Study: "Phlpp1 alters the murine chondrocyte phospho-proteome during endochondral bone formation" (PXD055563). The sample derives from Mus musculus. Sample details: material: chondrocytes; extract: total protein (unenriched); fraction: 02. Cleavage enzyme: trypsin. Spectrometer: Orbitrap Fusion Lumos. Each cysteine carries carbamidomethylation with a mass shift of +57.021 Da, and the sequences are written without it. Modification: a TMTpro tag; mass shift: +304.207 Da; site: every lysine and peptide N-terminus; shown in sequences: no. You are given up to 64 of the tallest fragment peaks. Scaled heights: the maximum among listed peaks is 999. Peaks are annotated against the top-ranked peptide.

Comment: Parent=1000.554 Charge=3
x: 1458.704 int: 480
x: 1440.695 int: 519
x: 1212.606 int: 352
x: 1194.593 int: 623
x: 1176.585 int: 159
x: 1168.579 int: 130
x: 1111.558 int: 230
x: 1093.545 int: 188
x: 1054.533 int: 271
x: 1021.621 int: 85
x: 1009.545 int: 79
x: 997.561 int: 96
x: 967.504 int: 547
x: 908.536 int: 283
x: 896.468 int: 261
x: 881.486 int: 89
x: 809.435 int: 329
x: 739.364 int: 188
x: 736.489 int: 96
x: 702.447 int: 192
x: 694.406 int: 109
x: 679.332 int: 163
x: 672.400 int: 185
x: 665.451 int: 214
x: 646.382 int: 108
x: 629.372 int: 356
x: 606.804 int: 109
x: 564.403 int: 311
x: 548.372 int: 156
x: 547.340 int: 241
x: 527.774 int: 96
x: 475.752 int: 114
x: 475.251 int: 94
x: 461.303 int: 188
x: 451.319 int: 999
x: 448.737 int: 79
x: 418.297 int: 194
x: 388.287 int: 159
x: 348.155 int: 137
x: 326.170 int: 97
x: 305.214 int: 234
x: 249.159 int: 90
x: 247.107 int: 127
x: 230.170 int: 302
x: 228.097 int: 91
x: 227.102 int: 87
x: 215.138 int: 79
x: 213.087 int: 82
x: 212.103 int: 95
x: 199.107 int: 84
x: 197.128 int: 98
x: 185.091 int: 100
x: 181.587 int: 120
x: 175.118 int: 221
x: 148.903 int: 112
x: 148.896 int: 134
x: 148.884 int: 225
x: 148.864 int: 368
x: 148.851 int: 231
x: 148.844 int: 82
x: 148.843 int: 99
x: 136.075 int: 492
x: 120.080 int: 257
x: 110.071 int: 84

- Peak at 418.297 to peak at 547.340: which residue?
  Delta = 129.043; match: glutamate (E) (residue mass 129.043).

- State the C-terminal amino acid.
  Lysine [K].

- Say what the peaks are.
  451.319 [y1 +K], 564.403 [y2 +L], 665.451 [y3 +T], 736.489 [y4 +A], 908.536 [y6 +GD], 1021.621 [y7 +I], 418.297 [b1 +I], 547.340 [b2 +E], 694.406 [b3 +F], 809.435 [b4 +D], 896.468 [b5 +S], 967.504 [b6 +A], 1054.533 [b7 +S], 1111.558 [b8 +G], 1212.606 [b9 +T], 1093.545 [b8-H2O], 1194.593 [b9-H2O], 1458.704 [b11-H2O], 197.128 [int(TL-H2O)], 215.138 [int(TL)], 120.080 [imm. F], 136.075 [imm. Y], 305.214 [cleaved tag]

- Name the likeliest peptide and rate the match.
  IEFDSASGTYTLYLIIGDATLK (very strong, 99%)